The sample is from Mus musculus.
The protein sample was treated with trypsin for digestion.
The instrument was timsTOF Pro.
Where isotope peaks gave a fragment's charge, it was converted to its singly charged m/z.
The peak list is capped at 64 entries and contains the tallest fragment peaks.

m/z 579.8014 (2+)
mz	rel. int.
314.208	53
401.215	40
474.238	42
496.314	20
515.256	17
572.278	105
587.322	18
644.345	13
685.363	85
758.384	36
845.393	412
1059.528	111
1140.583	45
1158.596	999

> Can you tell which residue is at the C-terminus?
R (arginine).

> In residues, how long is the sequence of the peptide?
It contains 9 residues.

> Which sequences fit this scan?
VK(hib)C(cam)LGNPER
Conf.: 90%

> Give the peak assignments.
y(3) +PER 401.215
y(4) +N 515.256
y(5) +G 572.278
y(6) +L 685.363
y(7) +C(cam) 845.393
y(8) +K(hib) 1059.528
b(2) +VK(hib) 314.208
b(3) +C(cam) 474.238
b(4) +L 587.322
b(5) +G 644.345
b(6) +N 758.384
prec 1158.596

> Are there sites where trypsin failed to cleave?
None were missed.

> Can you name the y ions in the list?
y3, y4, y5, y6, y7 and y8.

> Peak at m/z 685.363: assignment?
The peak at m/z 685.363 is assigned to y(6), which represents the last 6 residues (LGNPER), charge 1+.

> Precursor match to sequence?
The mass error is +1.7 ppm, as the calculated m/z is 579.8004.